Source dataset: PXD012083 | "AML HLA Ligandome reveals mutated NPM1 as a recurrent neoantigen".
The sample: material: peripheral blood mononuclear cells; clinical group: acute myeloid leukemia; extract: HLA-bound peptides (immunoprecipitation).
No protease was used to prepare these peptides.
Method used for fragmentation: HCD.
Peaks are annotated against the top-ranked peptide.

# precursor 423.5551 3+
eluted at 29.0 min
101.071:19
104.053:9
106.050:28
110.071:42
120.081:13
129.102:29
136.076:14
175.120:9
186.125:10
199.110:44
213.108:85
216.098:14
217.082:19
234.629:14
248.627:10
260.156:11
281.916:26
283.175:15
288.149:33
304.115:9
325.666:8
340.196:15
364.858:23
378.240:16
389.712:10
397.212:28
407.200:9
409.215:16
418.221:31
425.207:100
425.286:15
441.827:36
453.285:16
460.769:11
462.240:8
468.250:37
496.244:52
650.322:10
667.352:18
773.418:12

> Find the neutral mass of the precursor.
First m/z − 1.00728, then × 3: 1267.643 Da.

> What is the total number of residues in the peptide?
Number of residues: 12.

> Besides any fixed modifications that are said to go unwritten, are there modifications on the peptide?
No, nothing to report.

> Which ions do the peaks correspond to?
y1 +S (106.05), y8 (773.42), b2 +RM (288.15), b3 +H (425.21), b3^2+ (213.11), b4 +A (496.24), b4^2+ (248.63), b6 +PG (650.32), b6^2+ (325.67), b7^2+ +K (389.71), b8^2+ +G (418.22), y2-18 (216.10), y2-17 (217.08), y3-17 (304.12), b3-18 (407.20), b8-18^2+ (409.22), a2 (260.16), a3 (397.21), a4 (468.25), internal-GK (186.13), internal-PGK (283.18), internal-PGKG (340.20), internal-PGKGL (453.29), immonium Q (101.07), immonium M (104.05), immonium H (110.07)

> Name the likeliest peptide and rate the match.
RMHAPGKGLSQS
Est. probability: 0.99

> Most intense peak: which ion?
The peak at m/z 425.207 comes from b3, that is, the first 3 residues (RMH), charge 1+.

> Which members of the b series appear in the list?
b2, b3, b4, b6, b7 and b8.